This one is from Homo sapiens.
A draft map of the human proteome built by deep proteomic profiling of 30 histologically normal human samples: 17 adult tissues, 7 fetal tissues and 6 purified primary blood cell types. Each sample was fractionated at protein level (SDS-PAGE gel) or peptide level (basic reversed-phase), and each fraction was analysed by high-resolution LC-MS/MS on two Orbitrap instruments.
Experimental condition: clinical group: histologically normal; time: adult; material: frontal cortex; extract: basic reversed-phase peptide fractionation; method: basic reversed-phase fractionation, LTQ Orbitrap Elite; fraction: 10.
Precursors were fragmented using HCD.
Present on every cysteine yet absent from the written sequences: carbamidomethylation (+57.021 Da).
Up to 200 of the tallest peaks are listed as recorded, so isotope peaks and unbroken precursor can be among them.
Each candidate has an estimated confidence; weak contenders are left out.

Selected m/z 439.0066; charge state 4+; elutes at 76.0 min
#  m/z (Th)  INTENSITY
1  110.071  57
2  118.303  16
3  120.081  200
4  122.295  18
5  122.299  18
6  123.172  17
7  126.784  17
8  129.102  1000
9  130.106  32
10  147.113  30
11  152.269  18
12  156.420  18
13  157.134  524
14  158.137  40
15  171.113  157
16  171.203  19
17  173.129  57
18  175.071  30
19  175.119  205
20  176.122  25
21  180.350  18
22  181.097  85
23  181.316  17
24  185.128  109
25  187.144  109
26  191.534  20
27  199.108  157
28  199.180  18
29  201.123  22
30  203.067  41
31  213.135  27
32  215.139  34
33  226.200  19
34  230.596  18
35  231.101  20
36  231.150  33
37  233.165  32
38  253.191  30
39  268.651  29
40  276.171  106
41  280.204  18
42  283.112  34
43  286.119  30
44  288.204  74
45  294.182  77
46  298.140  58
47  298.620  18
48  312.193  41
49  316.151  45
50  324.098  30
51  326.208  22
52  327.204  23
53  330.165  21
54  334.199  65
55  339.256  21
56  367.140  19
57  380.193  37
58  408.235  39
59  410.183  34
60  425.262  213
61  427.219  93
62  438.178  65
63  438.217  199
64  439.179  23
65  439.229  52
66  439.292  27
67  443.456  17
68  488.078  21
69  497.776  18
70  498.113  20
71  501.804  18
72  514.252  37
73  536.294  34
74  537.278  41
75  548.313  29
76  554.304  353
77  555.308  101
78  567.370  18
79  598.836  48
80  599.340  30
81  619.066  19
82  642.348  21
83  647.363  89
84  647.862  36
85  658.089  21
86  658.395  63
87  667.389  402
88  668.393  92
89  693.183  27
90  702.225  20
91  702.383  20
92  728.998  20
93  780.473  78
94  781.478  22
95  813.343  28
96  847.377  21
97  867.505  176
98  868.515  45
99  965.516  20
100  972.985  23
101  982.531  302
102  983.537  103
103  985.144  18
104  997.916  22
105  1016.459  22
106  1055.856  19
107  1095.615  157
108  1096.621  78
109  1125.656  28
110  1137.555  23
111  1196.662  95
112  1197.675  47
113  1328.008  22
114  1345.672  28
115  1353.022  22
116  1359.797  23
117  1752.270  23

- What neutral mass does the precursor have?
  Multiplying (m/z − 1.00728) by 4 gives a neutral mass of 1751.997 Da.

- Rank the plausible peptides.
  1. ALFKPTIDSIIEHLR (0.99)

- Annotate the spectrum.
  110.071 -> imm. H | 120.081 -> imm. F | 157.134 -> a2 | 158.137 -> a2+i | 171.113 -> internal PT-CO | 173.129 -> internal SI-CO | 175.071 -> internal DS-CO | 175.119 -> y1 | 176.122 -> y1+i | 181.097 -> internal PT-H2O | 185.128 -> b2 | 187.144 -> internal TI-CO | 199.108 -> internal PT | 201.123 -> internal SI | 203.067 -> internal DS | 213.135 -> y3(2+) | 215.139 -> internal TI | 268.651 -> y4-H2O(2+) | 276.171 -> internal FK | 288.204 -> y2 | 294.182 -> internal PTI-H2O | 298.140 -> internal IDS-H2O | 312.193 -> internal PTI | 316.151 -> internal IDS | 327.204 -> internal KPT | 330.165 -> internal TID | 334.199 -> y5(2+) | 380.193 -> internal IEH | 408.235 -> y3-NH3 | 425.262 -> y3 | 427.219 -> internal PTID | 514.252 -> internal PTIDS | 536.294 -> y4-H2O | 537.278 -> y4-NH3 | 548.313 -> y9(2+) | 554.304 -> y4 | 555.308 -> y4+i | 598.836 -> y10(2+) | 599.340 -> y10(2+)+i | 647.363 -> y11(2+) | 647.862 -> y11(2+)+i | 658.395 -> b6 | 667.389 -> y5 | 668.393 -> y5+i | 780.473 -> y6 | 781.478 -> y6+i | 867.505 -> y7 | 868.515 -> y7+i | 982.531 -> y8 | 983.537 -> y8+i | 1095.615 -> y9 | 1096.621 -> y9+i | 1196.662 -> y10 | 1197.675 -> y10+i

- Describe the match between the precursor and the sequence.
  The calculated m/z is 439.0056, so the error is +2.2 ppm.

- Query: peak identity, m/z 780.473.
  m/z 780.473 is identified as y6, representing the last 6 residues (IIEHLR), charge 1+.

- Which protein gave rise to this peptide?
  Heat shock 70 kDa protein 12A (HSPA12A, O43301), residues 450 to 464.

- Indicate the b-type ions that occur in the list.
  b2 and b6.